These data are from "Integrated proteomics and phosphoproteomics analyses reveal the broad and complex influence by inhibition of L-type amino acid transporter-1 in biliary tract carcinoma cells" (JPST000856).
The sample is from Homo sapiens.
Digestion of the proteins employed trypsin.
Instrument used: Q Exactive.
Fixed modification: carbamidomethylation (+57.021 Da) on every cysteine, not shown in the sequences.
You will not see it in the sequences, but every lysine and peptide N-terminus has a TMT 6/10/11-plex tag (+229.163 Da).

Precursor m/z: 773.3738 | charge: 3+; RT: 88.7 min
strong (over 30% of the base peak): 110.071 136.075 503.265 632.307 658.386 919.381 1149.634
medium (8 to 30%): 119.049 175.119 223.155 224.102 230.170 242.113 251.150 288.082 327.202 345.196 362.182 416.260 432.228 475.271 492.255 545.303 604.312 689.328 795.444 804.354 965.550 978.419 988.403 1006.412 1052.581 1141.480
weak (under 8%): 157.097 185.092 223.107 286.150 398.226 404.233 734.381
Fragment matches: 110.071 is imm. H, 136.075 is imm. Y, 157.097 is int PS-28, 175.119 is y1, 185.092 is int PS, 223.155 is int IH-28, 224.102 is int PSG-18, 230.170 is tag ion, 242.113 is int PSG, 251.150 is int IH, 286.150 is y2-17, 288.082 is int GN(deam)D, 345.196 is b1, 398.226 is y6^2, 404.233 is a2, 416.260 is y3, 432.228 is b2, 475.271 is a3, 492.255 is int PSGIH, 503.265 is b3, 545.303 is y4, 604.312 is a4, 632.307 is b4, 658.386 is y5, 689.328 is b5, 795.444 is y6, 804.354 is b6, 919.381 is b7, 965.550 is y8, 978.419 is a8, 988.403 is b8-18, 1006.412 is b8, 1052.581 is y9, 1149.634 is y10
Peptide call: DSAEGN(deam)DSYPSGIHLELQR [confident, 99%]
Elemental formula: C95[13C]4H153N26[15N]O37 | Precursor mass error: -1.3 ppm | Share of listed intensity explained: 94% | Cleavages seen: 16 of 18 | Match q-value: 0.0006 | Source protein: Sulfate transporter (SLC26A2, P50443) | Species: Homo sapiens | Residues whose order the peaks leave open: G12-I13, L17-Q18